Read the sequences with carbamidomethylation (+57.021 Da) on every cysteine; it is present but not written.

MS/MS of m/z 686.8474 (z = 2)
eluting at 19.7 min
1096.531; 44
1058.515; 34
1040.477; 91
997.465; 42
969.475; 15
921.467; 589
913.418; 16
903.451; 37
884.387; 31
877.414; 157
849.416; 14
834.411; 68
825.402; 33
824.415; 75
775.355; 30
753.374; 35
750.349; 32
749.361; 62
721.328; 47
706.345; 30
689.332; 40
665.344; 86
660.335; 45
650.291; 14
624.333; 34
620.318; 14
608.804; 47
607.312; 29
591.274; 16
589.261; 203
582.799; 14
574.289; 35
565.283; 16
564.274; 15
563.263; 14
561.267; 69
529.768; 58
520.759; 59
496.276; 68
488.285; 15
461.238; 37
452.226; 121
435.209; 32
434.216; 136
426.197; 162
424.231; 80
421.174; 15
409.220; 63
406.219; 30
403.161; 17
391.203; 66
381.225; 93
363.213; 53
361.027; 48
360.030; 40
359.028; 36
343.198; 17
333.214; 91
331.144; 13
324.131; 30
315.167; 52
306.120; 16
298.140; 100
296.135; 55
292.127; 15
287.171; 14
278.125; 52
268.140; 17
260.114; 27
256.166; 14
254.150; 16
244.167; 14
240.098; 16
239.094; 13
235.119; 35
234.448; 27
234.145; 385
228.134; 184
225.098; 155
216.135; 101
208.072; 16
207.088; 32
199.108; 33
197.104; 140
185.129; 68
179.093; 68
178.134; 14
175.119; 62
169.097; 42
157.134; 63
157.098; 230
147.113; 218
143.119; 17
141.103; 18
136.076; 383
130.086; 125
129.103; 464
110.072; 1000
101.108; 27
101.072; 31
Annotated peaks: 147.113 is y1 +K; 234.145 is y2 +S; 333.214 is y3 +V; 496.276 is y4 +Y; 624.333 is y5 +Q; 753.374 is y6 +E; 824.415 is y7 +A; 921.467 is y8 +P; 461.238 is y8²⁺; 1058.515 is y9 +H; 529.768 is y9²⁺; 608.804 is y11²⁺ +AS; 157.098 is b1 +(carb)-I; 228.134 is b2 +A; 315.167 is b3 +S; 452.226 is b4 +H; 620.318 is b6 +PA; 749.361 is b7 +E; 877.414 is b8 +Q; 1040.477 is b9 +Y; 130.086 is y1-NH3; 216.135 is y2-H2O; 607.312 is y5-NH3; 903.451 is y8-H2O; 520.759 is y9-H2O²⁺; 564.274 is y10-H2O²⁺; 434.216 is b4-H2O; 561.267 is b10-H2O²⁺; 129.103 is a1; 287.171 is a3; 424.231 is a4; 849.416 is a8; 141.103 is PA-CO internal; 169.097 is PA internal; 197.104 is SH-CO internal; 207.088 is SH-H2O internal; 225.098 is SH internal; 235.119 is HP internal; 278.125 is ASH-H2O internal; 292.127 is QY internal; 296.135 is ASH internal; 298.140 is PAE internal; 403.161 is EQY-H2O internal; 421.174 is EQY internal; 426.197 is PAEQ internal; 589.261 is PAEQY internal; 101.072 is immonium Q; 101.108 is immonium K; 110.072 is immonium H; 136.076 is immonium Y
Likeliest peptide: (carb)-IASHPAEQYVSK
Est. probability: 99%
Other possibilities: none close
PTMs: carbamylation on the N-terminus
Monoisotopic mass: 1371.6783 Da
Share of listed intensity explained: 78%
Bond coverage: 11 of 11
Observed mass: 1371.680 Da
Order not fixed by the main ion series: none

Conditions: The specimen is from Homo sapiens. Experimental condition: material: lung tissue; clinical group: adjacent non-tumor lung; method: label-free LC-MS/MS, Q Exactive, basic reversed-phase fractionation; fraction: bRPLC fraction 09. The peptides come from proteins digested with trypsin. Fragment ions were generated by HCD.